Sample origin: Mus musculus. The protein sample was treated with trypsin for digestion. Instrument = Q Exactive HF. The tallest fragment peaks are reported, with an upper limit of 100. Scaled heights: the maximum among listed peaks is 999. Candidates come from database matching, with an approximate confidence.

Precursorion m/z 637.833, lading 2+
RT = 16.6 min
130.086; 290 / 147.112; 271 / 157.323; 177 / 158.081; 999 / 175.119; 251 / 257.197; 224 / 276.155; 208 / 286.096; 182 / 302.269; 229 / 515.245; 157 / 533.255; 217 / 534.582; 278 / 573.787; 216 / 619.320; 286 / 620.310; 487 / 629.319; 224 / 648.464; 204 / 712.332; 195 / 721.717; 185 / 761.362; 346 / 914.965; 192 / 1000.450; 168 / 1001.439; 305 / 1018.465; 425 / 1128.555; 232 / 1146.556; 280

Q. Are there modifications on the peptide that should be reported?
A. No modification to report.

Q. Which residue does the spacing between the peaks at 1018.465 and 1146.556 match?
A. A gap of 128.091 fits lysine (K), residue mass 128.095.

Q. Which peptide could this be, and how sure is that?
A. {"KKQELDEQEK": "confident, 99%"}

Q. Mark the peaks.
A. 1018.465 = y8; 761.362 = y6; 1001.439 = y8-17; 130.086 = y1-17; 1146.556 = y9; 147.112 = y1; 1128.555 = b9; 257.197 = b2; 629.319 = parent-17^2+; 533.255 = y4; 573.787 = y9^2+; 276.155 = y2; 1000.450 = y8-18; 515.245 = y4-18

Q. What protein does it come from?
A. Structural maintenance of chromosomes flexible hinge domain-containing protein 1 (Smchd1, Q6P5D8), residues 1942 to 1951.

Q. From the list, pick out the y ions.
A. y1, y2, y4, y6, y8 and y9.

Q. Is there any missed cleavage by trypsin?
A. It contains 2, located after K1 and K2.